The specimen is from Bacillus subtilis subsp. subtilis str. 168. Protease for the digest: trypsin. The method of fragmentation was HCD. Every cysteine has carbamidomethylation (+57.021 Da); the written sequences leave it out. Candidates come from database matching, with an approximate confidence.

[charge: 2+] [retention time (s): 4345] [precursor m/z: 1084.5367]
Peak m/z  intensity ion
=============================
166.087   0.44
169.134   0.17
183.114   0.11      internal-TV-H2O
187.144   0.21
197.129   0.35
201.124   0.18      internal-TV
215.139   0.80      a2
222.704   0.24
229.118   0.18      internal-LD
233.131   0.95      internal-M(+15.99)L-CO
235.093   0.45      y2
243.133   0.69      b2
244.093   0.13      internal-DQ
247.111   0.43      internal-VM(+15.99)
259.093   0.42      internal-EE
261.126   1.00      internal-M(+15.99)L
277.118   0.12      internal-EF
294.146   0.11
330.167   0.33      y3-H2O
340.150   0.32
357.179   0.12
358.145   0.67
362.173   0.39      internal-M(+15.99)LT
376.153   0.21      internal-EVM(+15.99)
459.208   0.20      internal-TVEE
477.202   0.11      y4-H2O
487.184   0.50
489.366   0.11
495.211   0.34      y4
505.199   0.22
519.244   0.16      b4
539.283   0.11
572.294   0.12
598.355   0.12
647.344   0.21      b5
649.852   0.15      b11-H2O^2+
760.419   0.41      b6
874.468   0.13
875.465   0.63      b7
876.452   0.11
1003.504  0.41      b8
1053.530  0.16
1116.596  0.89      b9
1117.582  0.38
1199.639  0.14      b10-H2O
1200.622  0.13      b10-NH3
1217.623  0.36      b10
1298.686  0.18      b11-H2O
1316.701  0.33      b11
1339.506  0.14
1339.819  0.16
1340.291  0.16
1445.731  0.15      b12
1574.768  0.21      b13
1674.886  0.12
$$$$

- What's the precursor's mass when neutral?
  Subtract 1.00728 from the m/z and multiply the result by 2: 2167.059 Da.

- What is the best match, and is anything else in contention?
  1. IEFEKLDQITVEEVM(+15.99)LTD (prob. 99%)

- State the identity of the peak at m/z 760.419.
  The ion at m/z 760.419 is b6, corresponding to the first 6 residues (IEFEKL), charge 1+.

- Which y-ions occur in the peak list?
  y2 and y4.